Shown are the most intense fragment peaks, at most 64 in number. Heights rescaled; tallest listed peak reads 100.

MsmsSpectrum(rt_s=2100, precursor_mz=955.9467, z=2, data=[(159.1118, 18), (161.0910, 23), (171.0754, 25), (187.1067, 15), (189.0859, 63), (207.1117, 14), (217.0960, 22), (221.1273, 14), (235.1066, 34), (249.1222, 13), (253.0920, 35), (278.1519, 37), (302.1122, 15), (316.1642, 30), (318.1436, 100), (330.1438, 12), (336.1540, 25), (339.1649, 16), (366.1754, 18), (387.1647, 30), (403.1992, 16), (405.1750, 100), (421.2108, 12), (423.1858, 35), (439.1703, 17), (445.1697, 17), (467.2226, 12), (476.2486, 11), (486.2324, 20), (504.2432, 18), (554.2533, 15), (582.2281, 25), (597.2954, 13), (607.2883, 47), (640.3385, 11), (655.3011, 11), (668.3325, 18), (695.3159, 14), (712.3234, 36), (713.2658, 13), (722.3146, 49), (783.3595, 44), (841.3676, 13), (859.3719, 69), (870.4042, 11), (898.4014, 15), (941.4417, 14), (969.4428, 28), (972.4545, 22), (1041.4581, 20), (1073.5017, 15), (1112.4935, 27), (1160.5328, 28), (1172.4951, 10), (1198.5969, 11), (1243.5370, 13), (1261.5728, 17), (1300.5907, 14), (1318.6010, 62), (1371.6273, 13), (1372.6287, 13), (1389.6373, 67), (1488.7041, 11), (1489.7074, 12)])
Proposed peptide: STFSVAGTSTLHDWE[+14.0157]MK - 0.90
Modified residues: methylation on E15
Calculated monoisotopic mass: 1909.8880 Da
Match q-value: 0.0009
From protein: Lipid/polyisoprenoid-binding YceI-like domain-containing protein (Fjoh_1780, A5FJ04)
Location: 37-53
Species: Flavobacterium johnsoniae
Peak labels: 278.1519 -> y2; 421.2108 -> y3; 607.2883 -> y4; 722.3146 -> y5; 859.3719 -> y6; 972.4545 -> y7; 1073.5017 -> y8; 1160.5328 -> y9; 1261.5728 -> y10; 1318.6010 -> y11; 1389.6373 -> y12; 695.3159 -> y12^2+; 1488.7041 -> y13; 189.0859 -> b2; 336.1540 -> b3; 423.1858 -> b4; 403.1992 -> y3-H2O; 841.3676 -> y6-H2O; 1300.5907 -> y11-H2O; 1371.6273 -> y12-H2O; 171.0754 -> b2-H2O; 318.1436 -> b3-H2O; 405.1750 -> b4-H2O; 504.2432 -> b5-H2O; 161.0910 -> a2; 159.1118 -> int. SV-CO; 187.1067 -> int. SV; 207.1117 -> int. FS-CO; 217.0960 -> int. FS-H2O; 221.1273 -> int. TF-CO; 235.1066 -> int. FS; 249.1222 -> int. TF; 253.0920 -> int. HD; 302.1122 -> int. DW; 330.1438 -> int. WE[+14.0157]; 366.1754 -> int. LHD; 439.1703 -> int. HDW; 445.1697 -> int. DWE[+14.0157]; 467.2226 -> int. TLHD; 582.2281 -> int. HDWE[+14.0157]; 1372.6287 -> y12-H2O iso1; 1489.7074 -> y13 iso1

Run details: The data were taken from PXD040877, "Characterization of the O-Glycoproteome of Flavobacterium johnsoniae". The analysed material came from Flavobacterium johnsoniae UW101. Experimental condition: strain: UW101; material: soluble fraction; extract: SDS-PAGE gel bands, trypsin digest. Cleaved with trypsin. Recorded on Orbitrap Fusion Lumos.